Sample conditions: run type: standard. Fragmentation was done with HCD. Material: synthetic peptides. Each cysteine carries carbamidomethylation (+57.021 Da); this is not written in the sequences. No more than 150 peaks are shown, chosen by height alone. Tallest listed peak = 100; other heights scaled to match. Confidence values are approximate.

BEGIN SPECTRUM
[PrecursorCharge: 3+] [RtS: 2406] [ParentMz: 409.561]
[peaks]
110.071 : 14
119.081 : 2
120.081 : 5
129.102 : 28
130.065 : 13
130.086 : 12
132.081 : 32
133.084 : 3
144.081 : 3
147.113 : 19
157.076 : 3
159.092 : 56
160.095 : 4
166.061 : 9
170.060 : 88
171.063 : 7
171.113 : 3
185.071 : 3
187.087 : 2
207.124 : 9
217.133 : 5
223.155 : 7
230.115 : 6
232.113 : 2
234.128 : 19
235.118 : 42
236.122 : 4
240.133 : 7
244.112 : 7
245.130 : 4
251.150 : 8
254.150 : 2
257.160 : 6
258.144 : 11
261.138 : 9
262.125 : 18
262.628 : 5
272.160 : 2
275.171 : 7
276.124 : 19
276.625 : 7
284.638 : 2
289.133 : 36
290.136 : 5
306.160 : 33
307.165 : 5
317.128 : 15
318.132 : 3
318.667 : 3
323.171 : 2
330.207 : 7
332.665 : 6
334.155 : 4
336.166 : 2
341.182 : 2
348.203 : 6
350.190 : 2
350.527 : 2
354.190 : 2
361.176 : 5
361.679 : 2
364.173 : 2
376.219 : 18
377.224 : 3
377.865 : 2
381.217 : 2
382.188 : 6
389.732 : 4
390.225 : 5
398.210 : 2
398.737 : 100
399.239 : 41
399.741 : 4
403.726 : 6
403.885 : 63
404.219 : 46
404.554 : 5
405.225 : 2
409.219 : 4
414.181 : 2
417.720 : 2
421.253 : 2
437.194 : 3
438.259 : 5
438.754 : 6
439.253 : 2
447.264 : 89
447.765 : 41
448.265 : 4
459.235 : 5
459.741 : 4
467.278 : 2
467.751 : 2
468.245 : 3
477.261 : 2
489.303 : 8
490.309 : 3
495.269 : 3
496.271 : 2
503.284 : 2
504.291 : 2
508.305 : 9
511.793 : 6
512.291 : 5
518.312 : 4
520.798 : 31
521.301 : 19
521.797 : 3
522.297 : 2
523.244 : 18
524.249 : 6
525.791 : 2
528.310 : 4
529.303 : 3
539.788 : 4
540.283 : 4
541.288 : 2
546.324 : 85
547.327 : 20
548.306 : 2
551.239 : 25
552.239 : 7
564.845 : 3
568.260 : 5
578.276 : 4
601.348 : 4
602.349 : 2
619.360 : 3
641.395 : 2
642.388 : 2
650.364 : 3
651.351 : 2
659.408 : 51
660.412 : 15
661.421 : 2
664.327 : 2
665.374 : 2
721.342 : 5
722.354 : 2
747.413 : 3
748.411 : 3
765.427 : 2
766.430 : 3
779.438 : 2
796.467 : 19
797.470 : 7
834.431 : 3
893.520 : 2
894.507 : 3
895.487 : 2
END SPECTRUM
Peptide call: WFPHIGLTQK
Posterior probability: 99%
Modified residues: none | Calculated monoisotopic mass: 1225.6608 Da | Bond coverage: 9 of 9 | Measured neutral mass: 1225.661 Da
Assigned peaks: H immonium 110.071, F immonium 120.081, y1-H2O 129.102, y1-NH3 130.086, y1 147.113, W immonium 159.092, W immonium M+1 160.095, int IG 171.113, int PH-CO 207.124, int FP-CO 217.133, int HI-CO 223.155, int TQ 230.115, int PH 235.118, int PH M+1 236.122, int FP 245.130, int HI 251.150, int GLT-H2O 254.150, y2-H2O 257.160, y2-NH3 258.144, int GLT 272.160, y2 275.171, b4(2+) 284.638, a2 306.160, a2 M+1 307.165, y6(2+) 330.207, b2 334.155, b5(2+) 341.182, int PHI 348.203, y3 376.219, y3 M+1 377.224, int FPH 382.188, y7-H2O(2+) 389.732, y7-NH3(2+) 390.225, y7(2+) 398.737, y7(2+) M+1 399.239, y7(2+) M+2 399.741, parent-NH3(3+) 403.885, parent-NH3(3+) M+1 404.219, parent-NH3(3+) M+2 404.554, int PHIG 405.225, int HIGL 421.253, y8-H2O(2+) 438.259, y8-NH3(2+) 438.754, y8-NH3(2+) M+1 439.253, y8(2+) 447.264, y8(2+) M+1 447.765, y8(2+) M+2 448.265, b8-H2O(2+) 467.751, y4 489.303, y4 M+1 490.309, int FPHI 495.269, int FPHI M+1 496.271, y9-H2O(2+) 511.793, y9-H2O(2+) M+1 512.291, int PHIGL 518.312, y9(2+) 520.798, y9(2+) M+1 521.301, y5-H2O 528.310, y5-NH3 529.303, y5 546.324, y5 M+1 547.327, b4 568.260, int PHIGLT 619.360, y6-H2O 641.395, y6-NH3 642.388, y6 659.408, y6 M+1 660.412, y6 M+2 661.421, y7-NH3 779.438, y7 796.467, y7 M+1 797.470, y8 893.520